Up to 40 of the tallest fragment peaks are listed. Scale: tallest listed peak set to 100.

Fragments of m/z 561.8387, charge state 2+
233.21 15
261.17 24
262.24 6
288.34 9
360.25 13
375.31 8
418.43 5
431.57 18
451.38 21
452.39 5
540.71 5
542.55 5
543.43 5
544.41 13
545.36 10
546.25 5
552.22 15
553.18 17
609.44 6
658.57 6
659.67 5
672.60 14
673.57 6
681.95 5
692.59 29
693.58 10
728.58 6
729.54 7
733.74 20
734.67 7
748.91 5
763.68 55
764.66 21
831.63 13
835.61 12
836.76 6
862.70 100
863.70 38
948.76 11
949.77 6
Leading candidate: LFVAQLYLR
How sure: 99%
Modified residues: none
Formula: C55H87N13O12
Precursor mass error: +2.8 ppm
Share of listed intensity explained: 70%
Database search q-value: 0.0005
Observed mass: 1121.663 Da
Residues the ladder does not order: L1-F2, Q5-L6
Peak labels:
a2: 233.21
y2: 288.34
b3: 360.25
b4: 431.57
y3: 451.38
y3 isotope: 452.39
b5-NH3: 542.55
precursor-H2O 2+: 553.18
b6: 672.60
b6 isotope: 673.57
y5: 692.59
y5 isotope: 693.58
y6: 763.68
y6 isotope: 764.66
b7: 835.61
b7 isotope: 836.76
y7: 862.70
y7 isotope: 863.70
b8: 948.76
b8 isotope: 949.77

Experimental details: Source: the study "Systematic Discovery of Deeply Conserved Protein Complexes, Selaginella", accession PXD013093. The sample is from Selaginella moellendorffii. Sample conditions: run type: fraction series; material: green tissue; extract: native protein extract, size exclusion chromatography; fraction: SEC fraction 23. The digest was prepared with trypsin. Instrument used: Orbitrap Fusion Lumos. Low-resolution MS/MS; allow 0.5 m/z on fragment masses.